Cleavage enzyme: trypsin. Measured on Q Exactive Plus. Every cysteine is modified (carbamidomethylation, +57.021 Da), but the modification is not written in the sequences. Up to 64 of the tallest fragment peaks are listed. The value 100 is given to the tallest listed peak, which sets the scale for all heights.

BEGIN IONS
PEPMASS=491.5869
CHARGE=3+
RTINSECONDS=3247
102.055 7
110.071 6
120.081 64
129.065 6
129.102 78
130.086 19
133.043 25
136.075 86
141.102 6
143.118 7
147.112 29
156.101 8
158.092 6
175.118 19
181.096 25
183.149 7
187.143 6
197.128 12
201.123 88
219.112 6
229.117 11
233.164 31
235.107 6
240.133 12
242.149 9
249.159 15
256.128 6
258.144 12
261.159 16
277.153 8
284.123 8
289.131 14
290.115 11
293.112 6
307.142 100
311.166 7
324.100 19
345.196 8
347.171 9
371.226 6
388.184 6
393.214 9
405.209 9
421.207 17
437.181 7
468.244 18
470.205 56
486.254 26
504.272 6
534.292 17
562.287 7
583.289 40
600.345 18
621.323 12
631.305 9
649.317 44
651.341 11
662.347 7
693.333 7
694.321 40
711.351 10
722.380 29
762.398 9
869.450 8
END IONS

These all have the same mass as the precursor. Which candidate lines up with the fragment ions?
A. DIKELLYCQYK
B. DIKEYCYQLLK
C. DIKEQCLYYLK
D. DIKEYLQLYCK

Result: D, DIKEYLQLYCK.

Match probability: 0.99
Peak annotations:
102.055 → immonium E
129.102 → y_1-H2O
130.086 → y_1-NH3
133.043 → immonium C(cam)
136.075 → immonium Y
147.112 → y_1
201.123 → a_2
229.117 → b_2
240.133 → internal KE-H2O
242.149 → internal LQ
249.159 → internal YL-CO
258.144 → internal KE
277.153 → internal YL
289.131 → y_2-H2O
290.115 → y_2-NH3
293.112 → internal EY
307.142 → y_2
324.100 → internal YC
371.226 → internal IKE
405.209 → internal YLQ
421.207 → internal KEY
437.181 → internal LYC
468.244 → b_4-H2O
470.205 → y_3
486.254 → b_4
534.292 → internal IKEY
583.289 → y_4
621.323 → a_5
631.305 → b_5-H2O
649.317 → b_5
694.321 → y_5-NH3
711.351 → y_5
762.398 → b_6